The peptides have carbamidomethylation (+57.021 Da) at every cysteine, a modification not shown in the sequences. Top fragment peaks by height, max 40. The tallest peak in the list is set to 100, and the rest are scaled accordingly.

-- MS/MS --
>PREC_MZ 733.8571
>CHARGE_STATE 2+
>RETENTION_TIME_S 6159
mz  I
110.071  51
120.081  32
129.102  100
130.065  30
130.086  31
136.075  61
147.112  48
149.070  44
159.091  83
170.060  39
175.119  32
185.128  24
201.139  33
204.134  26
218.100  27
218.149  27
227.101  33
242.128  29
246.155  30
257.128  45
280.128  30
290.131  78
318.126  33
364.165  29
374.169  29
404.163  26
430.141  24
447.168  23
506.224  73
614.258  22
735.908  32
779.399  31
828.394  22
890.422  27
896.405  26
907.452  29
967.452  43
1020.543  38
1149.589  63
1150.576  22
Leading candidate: WMELQNNGYIAK (almost certain, 99%)
Matched intensity: 44%; Bond coverage: 6 of 11; Protein: General transcription and DNA repair factor IIH helicase/translocase subunit XPB (ERCC3, P19447)
Identified fragments:
147.112,y1
218.149,y2
779.399,y7
907.452,y8
1020.543,y9
1149.589,y10
318.126,b2
447.168,b3
129.102,y1-H2O
130.086,y1-NH3
890.422,y8-NH3
290.131,a2
136.075,imm(Y)
159.091,imm(W)

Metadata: Sample origin: Homo sapiens. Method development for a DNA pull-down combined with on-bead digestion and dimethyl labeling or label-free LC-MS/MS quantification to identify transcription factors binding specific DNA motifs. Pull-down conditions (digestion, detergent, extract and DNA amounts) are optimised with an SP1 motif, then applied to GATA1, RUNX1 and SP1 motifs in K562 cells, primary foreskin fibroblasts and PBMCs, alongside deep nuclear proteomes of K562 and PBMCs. Conditions of this sample: strain: K562; treatment: none (nuclear proteome); extract: nuclear extract, FASP digest; method: label-free, SAX fractionation; fraction: SAX pH 6. The spectra were recorded with HCD fragmentation.